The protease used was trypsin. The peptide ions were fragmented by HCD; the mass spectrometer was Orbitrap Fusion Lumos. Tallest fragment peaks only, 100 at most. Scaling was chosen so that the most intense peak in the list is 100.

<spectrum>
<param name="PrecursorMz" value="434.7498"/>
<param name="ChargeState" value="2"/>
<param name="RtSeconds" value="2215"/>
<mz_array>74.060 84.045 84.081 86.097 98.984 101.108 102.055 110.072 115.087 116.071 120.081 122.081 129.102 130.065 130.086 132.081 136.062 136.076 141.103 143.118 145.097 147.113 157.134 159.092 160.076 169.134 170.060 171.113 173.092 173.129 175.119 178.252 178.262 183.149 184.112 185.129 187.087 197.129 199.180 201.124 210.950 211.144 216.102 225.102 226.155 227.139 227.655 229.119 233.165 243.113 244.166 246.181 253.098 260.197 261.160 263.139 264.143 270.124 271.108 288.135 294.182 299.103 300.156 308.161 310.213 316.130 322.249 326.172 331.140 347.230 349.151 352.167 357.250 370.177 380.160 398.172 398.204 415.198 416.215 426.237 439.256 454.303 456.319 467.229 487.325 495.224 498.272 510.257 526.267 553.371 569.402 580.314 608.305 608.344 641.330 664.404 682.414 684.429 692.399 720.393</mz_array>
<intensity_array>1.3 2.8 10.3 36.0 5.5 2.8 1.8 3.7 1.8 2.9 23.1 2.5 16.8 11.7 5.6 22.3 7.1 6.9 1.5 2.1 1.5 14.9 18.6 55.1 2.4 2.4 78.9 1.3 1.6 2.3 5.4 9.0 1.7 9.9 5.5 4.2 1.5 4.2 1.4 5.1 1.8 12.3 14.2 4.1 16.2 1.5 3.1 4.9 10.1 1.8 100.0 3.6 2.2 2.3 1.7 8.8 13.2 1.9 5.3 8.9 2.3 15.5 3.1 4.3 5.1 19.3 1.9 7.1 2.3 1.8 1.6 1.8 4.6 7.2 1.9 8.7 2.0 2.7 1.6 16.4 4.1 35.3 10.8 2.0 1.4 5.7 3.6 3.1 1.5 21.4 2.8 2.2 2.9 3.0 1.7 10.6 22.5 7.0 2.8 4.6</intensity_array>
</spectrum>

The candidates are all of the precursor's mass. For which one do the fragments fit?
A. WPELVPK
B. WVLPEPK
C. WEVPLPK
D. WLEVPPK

C, i.e. WEVPLPK. Count of matched b and y ions: 5 for A, 3 for B, 9 for C and 3 for D.

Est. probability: 99%
Assigned peaks:
84.045	imm E-H2O
84.081	imm K-NH3
86.097	imm L/I
101.108	imm K
102.055	imm E
129.102	y(1)-H2O
130.086	y(1)-NH3
147.113	y(1)
159.092	imm W
169.134	VP-CO internal
183.149	PL-CO internal
197.129	VP internal
201.124	EV-CO internal
211.144	PL internal
226.155	y(2)-H2O
227.139	y(2)-NH3
227.655	y(4) 2+
229.119	EV internal
244.166	y(2)
288.135	a(2)
308.161	EVP-H2O internal
310.213	VPL internal
316.130	b(2)
326.172	EVP internal
357.250	y(3)
415.198	b(3)
426.237	precursor-NH3 2+
439.256	EVPL internal
454.303	y(4)
553.371	y(5)
664.404	y(6)-H2O
682.414	y(6)